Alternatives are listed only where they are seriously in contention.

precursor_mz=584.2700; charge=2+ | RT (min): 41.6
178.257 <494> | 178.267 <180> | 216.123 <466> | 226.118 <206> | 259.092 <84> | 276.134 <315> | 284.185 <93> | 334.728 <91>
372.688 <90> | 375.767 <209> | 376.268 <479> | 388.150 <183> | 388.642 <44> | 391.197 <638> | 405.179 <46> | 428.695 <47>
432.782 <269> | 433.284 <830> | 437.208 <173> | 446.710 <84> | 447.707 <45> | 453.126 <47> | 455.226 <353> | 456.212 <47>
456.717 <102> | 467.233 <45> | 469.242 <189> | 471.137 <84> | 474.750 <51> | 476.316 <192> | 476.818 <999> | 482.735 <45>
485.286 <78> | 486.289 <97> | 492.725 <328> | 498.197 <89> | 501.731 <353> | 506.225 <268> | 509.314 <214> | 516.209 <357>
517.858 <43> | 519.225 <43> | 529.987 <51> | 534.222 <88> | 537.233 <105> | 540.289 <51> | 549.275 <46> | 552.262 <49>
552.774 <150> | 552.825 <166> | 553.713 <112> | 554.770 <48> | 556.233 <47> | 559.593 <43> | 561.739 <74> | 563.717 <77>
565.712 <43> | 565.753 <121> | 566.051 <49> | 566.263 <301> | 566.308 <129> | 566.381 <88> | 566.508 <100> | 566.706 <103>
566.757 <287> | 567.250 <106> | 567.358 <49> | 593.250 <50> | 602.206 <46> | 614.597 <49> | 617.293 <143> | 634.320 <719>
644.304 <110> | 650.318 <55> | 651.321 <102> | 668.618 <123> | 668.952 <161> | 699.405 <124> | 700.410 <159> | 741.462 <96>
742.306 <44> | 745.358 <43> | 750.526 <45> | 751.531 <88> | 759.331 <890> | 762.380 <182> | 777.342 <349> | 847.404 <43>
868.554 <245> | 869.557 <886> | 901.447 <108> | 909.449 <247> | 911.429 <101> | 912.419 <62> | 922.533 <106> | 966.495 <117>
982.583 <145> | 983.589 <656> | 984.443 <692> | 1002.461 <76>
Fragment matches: y3+ = 391.197 | y4+ = 506.225 | y5+ = 634.320 | y6+ = 762.380 | y7+ = 909.449 | y7++ = 455.226 | b2+ = 259.092 | b4+ = 534.222 | b6+ = 777.342 | b8+ = 1002.461 | b8++ = 501.731 | y2-H2O+ = 276.134 | y5-NH3+ = 617.293 | y6-NH3+ = 745.358 | y6-H2O++ = 372.688 | y7-NH3++ = 446.710 | b3-H2O+ = 388.150 | b4-H2O+ = 516.209 | b5-H2O+ = 644.304 | b6-H2O+ = 759.331 | b7-H2O++ = 428.695 | b8-H2O+ = 984.443 | b8-H2O++ = 492.725 | internal EFQ = 405.179 | internal QKDP = 469.242
ID: EEFQKDPQF [99%]
Modified residues: none | Monoisotopic mass: 1166.5244 Da | Explained intensity: 37% | Backbone bonds with an ion: 6 of 8 | Protein: Signal transducing adapter molecule 2 (STAM2, O75886) | Observed mass: 1166.525 Da | Order not fixed by the main ion series: P7-Q8

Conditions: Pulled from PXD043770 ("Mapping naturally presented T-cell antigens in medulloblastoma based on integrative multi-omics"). This sample is of Homo sapiens origin. Conditions of this sample: material: brain tumor tissue; clinical group: medulloblastoma; extract: HLA class I immunoprecipitation (W6/32). Prep note: protease digestion skipped. Instrument: Orbitrap Fusion Lumos; fragmentation: CID.